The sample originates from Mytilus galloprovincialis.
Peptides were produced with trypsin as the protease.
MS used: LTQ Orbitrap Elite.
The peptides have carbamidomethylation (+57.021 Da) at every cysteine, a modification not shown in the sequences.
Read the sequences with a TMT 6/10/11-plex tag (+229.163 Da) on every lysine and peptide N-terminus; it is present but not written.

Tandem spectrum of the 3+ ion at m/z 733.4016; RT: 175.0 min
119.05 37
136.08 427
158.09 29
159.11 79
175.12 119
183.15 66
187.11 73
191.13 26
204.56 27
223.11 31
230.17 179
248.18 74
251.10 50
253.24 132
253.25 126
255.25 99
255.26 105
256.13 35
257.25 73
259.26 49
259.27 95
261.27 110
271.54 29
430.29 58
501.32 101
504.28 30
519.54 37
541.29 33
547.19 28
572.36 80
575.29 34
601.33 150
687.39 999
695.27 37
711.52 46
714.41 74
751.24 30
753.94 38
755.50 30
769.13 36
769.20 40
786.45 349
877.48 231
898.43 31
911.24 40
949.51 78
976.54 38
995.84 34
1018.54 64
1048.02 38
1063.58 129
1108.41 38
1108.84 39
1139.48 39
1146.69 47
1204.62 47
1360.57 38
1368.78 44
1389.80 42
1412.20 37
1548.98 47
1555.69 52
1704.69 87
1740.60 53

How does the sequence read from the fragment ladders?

The neutral mass is 2197.183 Da for the 3+ precursor at m/z 733.4016.

y fragments, read from the C-terminus, starting with one water and one proton (19.018):
y1 175.12: +156.10 = R
y 504.28: +329.16 = a stretch that the mass alone does not identify
y 601.33: +97.05 = P
y 714.41: +113.08 = L/I
y 877.48: +163.07 = Y
y 976.54: +99.06 = V
y 1063.58: +87.04 = S
From the final y ion to the whole peptide (MH+): 1134.61 = a stretch that the mass alone does not identify

b ladder, read from the N-terminal end, beginning with a proton (1.007):
b2 430.29: +429.28 = possibly L/I + S, or T + V, after taking off the terminal +229.16
b3 501.32: +71.03 = A
b4 572.36: +71.04 = A
b5 687.39: +115.03 = D
b6 786.45: +99.06 = V
b7 949.51: +163.06 = Y

Given the precursor mass, the b ion at 949.51 and the y ion at 1063.58 break bonds that are 186.11 apart: possibly S + V

Putting the steps together: <429.28>AADVY<186.11>SVYLP<329.16>R. This is not a full sequence. Read L as L or I.

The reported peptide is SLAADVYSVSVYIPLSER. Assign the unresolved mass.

(tmt)-SL accounts for the 429.28 gap (calc. 429.279).
SV accounts for the 186.11 gap (calc. 186.100).
LSE accounts for the 329.16 gap (calc. 329.159).
Peptide mass: 2197.183 Da (calculated).

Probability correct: 0.99
Peaks accounted for: 175.12 [y1] | 504.28 [y4] | 601.33 [y5] | 714.41 [y6] | 877.48 [y7] | 976.54 [y8] | 1063.58 [y9] | 430.29 [b2] | 501.32 [b3] | 572.36 [b4] | 687.39 [b5] | 786.45 [b6] | 949.51 [b7] | 158.09 [y1-NH3] | 1018.54 [b8-H2O] | 159.11 [internal-SV-CO] | 187.11 [internal-SV] | 223.11 [internal-YS-CO] | 251.10 [internal-YS] | 136.08 [imm(Y)] | 230.17 [cleaved tag]